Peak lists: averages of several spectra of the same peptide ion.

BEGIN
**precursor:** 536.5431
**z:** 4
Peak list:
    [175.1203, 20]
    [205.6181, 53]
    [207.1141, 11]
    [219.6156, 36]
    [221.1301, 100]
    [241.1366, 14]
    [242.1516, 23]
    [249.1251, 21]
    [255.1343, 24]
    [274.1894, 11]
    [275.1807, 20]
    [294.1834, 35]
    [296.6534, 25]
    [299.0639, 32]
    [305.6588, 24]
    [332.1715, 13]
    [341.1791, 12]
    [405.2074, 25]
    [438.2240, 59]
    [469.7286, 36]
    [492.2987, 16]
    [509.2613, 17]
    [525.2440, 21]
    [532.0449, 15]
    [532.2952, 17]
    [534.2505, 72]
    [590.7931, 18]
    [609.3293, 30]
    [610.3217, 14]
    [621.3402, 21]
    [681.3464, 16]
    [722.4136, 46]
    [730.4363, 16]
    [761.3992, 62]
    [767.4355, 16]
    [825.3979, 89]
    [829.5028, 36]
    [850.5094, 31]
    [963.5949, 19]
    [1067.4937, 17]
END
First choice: GRSHATAQEEILKLSEVFK (almost certain)
PTMs: none
Monoisotopic mass: 2142.1433 Da
Intensity explained: 53%
Bond coverage: 12 of 18
Organism: Escherichia coli
Explained peaks:
ion	m/z
b10²⁺	534.2505
b4	438.2240
y6	722.4136
b4²⁺	219.6156
b9²⁺	469.7286
y2	294.1834
y7	850.5094
y5	609.3293
b8²⁺	405.2074
b6-H2O²⁺	296.6534
b5²⁺	255.1343
b6²⁺	305.6588
b10-H2O²⁺	525.2440
y8	963.5949
b11²⁺	590.7931
b10	1067.4937
prec-NH3⁴⁺	532.2952
b5	509.2613
b7	681.3464
y13²⁺	767.4355
prec-H2O⁴⁺	532.0449
b7-H2O²⁺	332.1715
b7²⁺	341.1791

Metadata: Sample source (organism): Escherichia coli. MS2 fragmentation method: HCD.